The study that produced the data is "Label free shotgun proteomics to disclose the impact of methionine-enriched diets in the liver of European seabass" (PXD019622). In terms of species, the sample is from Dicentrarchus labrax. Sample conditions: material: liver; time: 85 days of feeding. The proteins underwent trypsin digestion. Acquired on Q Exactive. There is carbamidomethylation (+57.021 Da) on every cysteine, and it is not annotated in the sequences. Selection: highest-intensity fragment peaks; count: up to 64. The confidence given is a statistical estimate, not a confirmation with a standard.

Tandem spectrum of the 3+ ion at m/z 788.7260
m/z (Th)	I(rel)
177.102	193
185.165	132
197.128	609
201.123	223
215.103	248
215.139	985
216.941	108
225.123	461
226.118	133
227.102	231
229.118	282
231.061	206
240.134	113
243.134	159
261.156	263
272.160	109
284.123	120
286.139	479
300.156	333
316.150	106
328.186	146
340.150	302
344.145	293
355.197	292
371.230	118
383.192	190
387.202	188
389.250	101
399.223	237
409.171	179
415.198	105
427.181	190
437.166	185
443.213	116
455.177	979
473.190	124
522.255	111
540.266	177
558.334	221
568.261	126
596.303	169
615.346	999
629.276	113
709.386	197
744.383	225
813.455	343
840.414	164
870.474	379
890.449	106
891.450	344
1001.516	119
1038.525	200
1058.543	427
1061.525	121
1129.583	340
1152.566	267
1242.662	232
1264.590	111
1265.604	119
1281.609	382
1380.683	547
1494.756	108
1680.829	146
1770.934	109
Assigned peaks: 615.346 = y5 | 215.139 = a2 | 455.177 = b4-18 | 1380.683 = y11 | 286.139 = internal VDA | 225.123 = b2-18 | 1281.609 = y10 | 891.450 = y7 | 300.156 = internal DAI | 340.150 = b3-18 | 344.145 = internal LDD | 355.197 = internal PEK | 229.118 = internal LD | 1152.566 = y9 | 261.156 = y2 | 215.103 = internal VD | 399.223 = internal LVDA | 227.102 = internal EP | 744.383 = y6 | 201.123 = internal LD-28 | 231.061 = internal DD | 1038.525 = y8 | 840.414 = y14^2+ | 243.134 = b2 | 328.186 = internal DLV | 568.261 = b5-18 | 473.190 = b4 | 1061.525 = y18^2+ | 1265.604 = y10-17 iso1 | 443.213 = internal DDLV | 1264.590 = y10-17 | 389.250 = y3
Sequence: ELDDLVDAIVENFFEPEKNK (high)
Modifications: none; Molecular formula: C106H162N24O37; Theoretical neutral mass: 2363.1533 Da; Bond coverage: 12 of 19; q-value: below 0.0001; Source protein: Phosphoglucomutase 2 (pgm2, A0A8C4IV70); Protein positions: 590-609; Observed mass: 2363.156 Da